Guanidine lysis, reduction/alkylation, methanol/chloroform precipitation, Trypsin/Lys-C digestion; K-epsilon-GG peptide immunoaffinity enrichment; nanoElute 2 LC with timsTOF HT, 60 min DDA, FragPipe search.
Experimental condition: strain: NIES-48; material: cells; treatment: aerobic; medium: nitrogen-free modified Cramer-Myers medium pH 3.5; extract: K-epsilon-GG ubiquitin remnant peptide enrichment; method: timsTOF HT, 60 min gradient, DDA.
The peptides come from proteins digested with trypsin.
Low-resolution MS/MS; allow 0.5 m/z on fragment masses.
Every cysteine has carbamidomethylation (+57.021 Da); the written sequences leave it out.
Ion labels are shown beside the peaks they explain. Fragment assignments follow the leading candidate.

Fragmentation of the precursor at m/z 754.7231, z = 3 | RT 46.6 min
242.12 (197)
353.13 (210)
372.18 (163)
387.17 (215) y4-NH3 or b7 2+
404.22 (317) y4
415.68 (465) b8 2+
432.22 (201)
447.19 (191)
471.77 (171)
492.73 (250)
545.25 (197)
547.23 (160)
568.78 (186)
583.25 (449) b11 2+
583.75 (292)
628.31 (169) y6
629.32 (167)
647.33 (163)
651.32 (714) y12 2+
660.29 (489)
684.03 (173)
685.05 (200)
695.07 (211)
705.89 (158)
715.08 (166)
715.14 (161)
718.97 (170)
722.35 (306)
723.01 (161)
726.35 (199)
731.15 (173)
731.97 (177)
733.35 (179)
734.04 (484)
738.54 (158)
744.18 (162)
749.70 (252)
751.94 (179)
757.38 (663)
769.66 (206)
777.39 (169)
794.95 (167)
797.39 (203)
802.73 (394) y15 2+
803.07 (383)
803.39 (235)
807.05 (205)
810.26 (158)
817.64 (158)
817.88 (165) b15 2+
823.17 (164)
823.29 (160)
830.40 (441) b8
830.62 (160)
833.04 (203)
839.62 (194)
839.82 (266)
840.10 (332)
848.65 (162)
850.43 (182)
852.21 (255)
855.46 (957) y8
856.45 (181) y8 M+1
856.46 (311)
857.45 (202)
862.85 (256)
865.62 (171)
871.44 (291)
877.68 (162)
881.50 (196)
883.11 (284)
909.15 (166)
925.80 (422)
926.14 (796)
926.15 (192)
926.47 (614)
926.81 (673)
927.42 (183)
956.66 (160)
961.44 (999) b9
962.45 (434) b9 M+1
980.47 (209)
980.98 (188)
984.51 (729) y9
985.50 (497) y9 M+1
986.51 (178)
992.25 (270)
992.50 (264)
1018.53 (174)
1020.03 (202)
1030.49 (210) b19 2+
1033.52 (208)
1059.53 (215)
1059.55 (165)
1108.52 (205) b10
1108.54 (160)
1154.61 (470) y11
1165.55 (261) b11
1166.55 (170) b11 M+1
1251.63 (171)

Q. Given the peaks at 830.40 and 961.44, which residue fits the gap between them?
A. Observed difference: 131.04. Matching residue: methionine (M). Residue mass: 131.04.

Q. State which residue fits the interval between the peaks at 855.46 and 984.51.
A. That is a gap of 129.05, so it matches glutamate (E) (residue mass 129.04).

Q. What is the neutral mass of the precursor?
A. Computed: 2261.147 Da. Method: (m/z − 1.00728) × 3.

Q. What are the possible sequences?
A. NGRLAM[Oxidation]NGMFGLEVQSHVTGK
How sure: 0.85
Could also be: NGRLAMNGM[Oxidation]FGLEVQSHVTGK - 0.05

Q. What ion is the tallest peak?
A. m/z 961.44 corresponds to b9, i.e. the first 9 residues (NGRLAMNGM), charge 1+.

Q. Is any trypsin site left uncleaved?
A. Uncut after R3; total 1.